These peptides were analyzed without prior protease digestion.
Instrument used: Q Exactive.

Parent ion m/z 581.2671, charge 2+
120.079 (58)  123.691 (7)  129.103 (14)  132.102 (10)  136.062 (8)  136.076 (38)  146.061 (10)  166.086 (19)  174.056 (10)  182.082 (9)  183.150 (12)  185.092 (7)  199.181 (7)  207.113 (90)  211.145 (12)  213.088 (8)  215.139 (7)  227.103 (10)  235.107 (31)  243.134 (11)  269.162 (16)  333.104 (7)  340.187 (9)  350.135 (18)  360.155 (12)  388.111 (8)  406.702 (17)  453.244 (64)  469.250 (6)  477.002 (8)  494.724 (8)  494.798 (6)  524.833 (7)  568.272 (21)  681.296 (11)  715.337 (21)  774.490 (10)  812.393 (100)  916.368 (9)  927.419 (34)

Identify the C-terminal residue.
Leucine or isoleucine, written L/I.

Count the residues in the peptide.
10 residues long.

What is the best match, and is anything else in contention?
SFDPFDPSHL
Reliability: 0.99

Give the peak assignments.
y1 (132.102) | y2 (269.162) | y4 (453.244) | y5 (568.272) | y6 (715.337) | y7 (812.393) | y7++ (406.702) | y8 (927.419) | b2 (235.107) | b3 (350.135) | a2 (207.113) | internal PS (185.092) | internal DP (213.088) | internal FDP (360.155) | internal PFDPSH (681.296) | imm F (120.079)

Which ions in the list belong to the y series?
y1, y2, y4, y5, y6, y7 and y8.

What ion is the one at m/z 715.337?
mz=715.337; ion=y6; description=the last 6 residues (FDPSHL), charge 1+

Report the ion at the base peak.
The ion y7 gives the peak at m/z 812.393; it corresponds to the last 7 residues (PFDPSHL), charge 1+.

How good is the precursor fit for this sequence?
Using the theoretical m/z of 581.2642, one obtains an error of +5.0 ppm.